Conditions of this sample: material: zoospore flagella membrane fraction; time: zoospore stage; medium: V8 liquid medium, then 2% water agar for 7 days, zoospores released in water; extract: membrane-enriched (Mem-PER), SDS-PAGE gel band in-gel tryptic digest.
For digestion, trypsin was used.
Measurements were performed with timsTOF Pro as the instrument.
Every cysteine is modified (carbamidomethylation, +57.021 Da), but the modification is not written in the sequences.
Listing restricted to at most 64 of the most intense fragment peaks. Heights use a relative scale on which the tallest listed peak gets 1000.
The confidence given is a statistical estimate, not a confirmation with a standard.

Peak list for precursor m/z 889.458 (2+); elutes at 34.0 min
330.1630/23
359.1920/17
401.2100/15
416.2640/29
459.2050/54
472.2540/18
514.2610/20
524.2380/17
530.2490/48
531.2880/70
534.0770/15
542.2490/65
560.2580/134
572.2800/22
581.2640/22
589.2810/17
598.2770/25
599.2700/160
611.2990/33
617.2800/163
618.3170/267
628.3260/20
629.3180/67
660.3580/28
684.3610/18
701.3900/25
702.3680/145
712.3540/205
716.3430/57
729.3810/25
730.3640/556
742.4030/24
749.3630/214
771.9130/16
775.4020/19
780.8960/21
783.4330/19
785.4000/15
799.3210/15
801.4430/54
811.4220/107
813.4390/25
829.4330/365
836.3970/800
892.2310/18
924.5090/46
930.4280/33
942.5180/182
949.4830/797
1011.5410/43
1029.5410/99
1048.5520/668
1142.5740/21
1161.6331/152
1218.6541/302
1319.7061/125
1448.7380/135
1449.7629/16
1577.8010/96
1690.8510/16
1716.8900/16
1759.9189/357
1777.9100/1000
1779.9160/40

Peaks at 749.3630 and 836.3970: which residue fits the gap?
Observed 87.0340, residue mass 87.0320, matched to serine (S).

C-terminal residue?
Arginine, R.

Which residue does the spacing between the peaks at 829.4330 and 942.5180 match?
With a residue mass of 113.0841, leucine or isoleucine (L/I) matches the gap of 113.0850.

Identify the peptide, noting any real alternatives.
SLQ(deam)ETGIVLSMSDGIAR
Conf.: 99%

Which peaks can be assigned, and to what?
[(330.1630, "b3"), (416.2640, "y4"), (459.2050, "b4"), (514.2610, "y5-NH3"), (531.2880, "y5"), (542.2490, "b5-H2O"), (560.2580, "b5"), (589.2810, "a6"), (599.2700, "b6-H2O"), (617.2800, "b6"), (618.3170, "y6"), (660.3580, "y13++"), (702.3680, "a7"), (712.3540, "b7-H2O"), (730.3640, "b7"), (749.3630, "y7"), (780.8960, "y15-NH3++"), (801.4430, "a8"), (811.4220, "b8-H2O"), (829.4330, "b8"), (836.3970, "y8"), (924.5090, "b9-H2O"), (942.5180, "b9"), (949.4830, "y9"), (1011.5410, "b10-H2O"), (1029.5410, "b10"), (1048.5520, "y10"), (1142.5740, "b11-H2O"), (1161.6331, "y11"), (1218.6541, "y12"), (1319.7061, "y13"), (1448.7380, "y14"), (1577.8010, "y15"), (1690.8510, "y16"), (1777.9100, "parent")]

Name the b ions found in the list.
b3, b4, b5, b6, b7, b8, b9 and b10.

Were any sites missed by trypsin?
Missed sites: 0.